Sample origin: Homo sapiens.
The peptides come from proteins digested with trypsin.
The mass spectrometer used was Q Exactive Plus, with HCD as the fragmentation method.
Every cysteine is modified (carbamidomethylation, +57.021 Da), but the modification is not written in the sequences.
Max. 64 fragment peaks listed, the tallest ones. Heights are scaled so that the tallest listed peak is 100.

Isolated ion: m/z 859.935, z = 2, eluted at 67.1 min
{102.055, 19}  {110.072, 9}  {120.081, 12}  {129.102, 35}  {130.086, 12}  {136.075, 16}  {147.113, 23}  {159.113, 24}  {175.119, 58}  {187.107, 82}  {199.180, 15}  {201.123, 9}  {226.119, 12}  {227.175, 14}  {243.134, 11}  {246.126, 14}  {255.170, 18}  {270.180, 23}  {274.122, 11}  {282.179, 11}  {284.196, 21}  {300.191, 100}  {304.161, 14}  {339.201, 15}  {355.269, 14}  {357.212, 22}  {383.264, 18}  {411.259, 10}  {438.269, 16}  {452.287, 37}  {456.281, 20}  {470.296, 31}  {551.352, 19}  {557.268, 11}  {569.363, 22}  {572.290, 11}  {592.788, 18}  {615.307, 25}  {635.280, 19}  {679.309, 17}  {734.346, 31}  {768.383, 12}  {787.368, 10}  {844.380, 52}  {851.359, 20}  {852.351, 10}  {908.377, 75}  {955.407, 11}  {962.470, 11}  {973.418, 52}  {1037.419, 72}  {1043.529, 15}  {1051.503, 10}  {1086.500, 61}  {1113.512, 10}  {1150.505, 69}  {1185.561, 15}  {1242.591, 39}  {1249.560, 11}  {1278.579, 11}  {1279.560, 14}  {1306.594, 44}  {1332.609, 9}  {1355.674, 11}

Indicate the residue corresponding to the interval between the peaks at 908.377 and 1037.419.
Here the gap is 129.042, a match for glutamate (E) with its residue mass of 129.043.

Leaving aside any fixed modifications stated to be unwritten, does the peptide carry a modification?
Yes, it has oxidation on M13.

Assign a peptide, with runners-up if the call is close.
SVIIGVIEGGDVM(ox)EER (near certain)

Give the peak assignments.
102.055 [E immonium] | 159.113 [a(2)] | 175.119 [y(1)] | 187.107 [b(2)] | 199.180 [int(II-CO)] | 227.175 [int(II)] | 243.134 [int(IE)] | 270.180 [int(IGV)] | 282.179 [b(3)-H2O] | 284.196 [int(IIG)] | 300.191 [b(3)] | 304.161 [y(2)] | 383.264 [int(VIIG)] | 452.287 [b(5)-H2O] | 470.296 [b(5)] | 551.352 [b(6)-H2O] | 569.363 [b(6)] | 615.307 [y(5)-CH4SO] | 679.309 [y(5)] | 844.380 [y(8)-CH4SO] | 851.359 [y(7)] | 908.377 [y(8)] | 973.418 [y(9)-CH4SO] | 1037.419 [y(9)] | 1086.500 [y(10)-CH4SO] | 1150.505 [y(10)] | 1242.591 [y(12)-CH4SO] | 1306.594 [y(12)] | 1355.674 [y(13)-CH4SO]

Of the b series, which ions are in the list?
b2, b3, b5 and b6.